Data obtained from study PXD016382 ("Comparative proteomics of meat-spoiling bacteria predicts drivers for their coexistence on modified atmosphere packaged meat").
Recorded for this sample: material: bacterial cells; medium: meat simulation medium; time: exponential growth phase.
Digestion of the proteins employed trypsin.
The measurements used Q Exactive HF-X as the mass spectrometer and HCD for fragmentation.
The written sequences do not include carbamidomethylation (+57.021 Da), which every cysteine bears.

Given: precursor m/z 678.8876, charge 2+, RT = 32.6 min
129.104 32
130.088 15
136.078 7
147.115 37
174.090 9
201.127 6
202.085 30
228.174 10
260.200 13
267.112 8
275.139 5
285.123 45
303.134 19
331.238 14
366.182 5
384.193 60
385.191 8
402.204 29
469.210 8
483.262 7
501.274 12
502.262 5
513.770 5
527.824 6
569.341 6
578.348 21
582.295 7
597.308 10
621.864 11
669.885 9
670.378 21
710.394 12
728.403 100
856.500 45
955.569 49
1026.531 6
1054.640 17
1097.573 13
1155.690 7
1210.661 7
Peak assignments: y1 +K = 147.115; y2 +I = 260.200; y3 +A = 331.238; y7 = 728.403; y8 +K = 856.500; y9 +V = 955.569; y10 +V = 1054.640; y10^2+ = 527.824; y11 +T = 1155.690; y11^2+ = 578.348; y12^2+ +S = 621.864; b2 +NS = 202.085; b3 +T = 303.134; b4 +V = 402.204; b5 +V = 501.274; b10 = 1026.531; b10^2+ = 513.770; b11 +A = 1097.573; b12 +I = 1210.661; y1-H2O = 129.104; y1-NH3 = 130.088; y7-H2O = 710.394; y11-H2O^2+ = 569.341; b3-H2O = 285.123; b4-H2O = 384.193; b5-H2O = 483.262; a2 = 174.090; a3 = 275.139; precursor-H2O^2+ = 669.885; precursor-NH3^2+ = 670.378; int. TV = 201.127; int. VK = 228.174; int. PANDA = 469.210; int. PANDAI = 582.295
Peptide candidates:
1. NSTVVKPANDAIK, secure, 99%
Modifications: none
Molecular formula: C58H101N17O20
Theoretical neutral mass: 1355.7409 Da
Precursor error: +14.6 ppm
Intensity explained: 94%
Backbone bonds with an ion: 9 of 12
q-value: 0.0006
From protein: Large ribosomal subunit protein uL30 (rpmD, A0AAW9JSG0)
Protein positions: 32-44
Specificity: one end was not made by the enzyme
Residues whose order the peaks leave open: P7-D10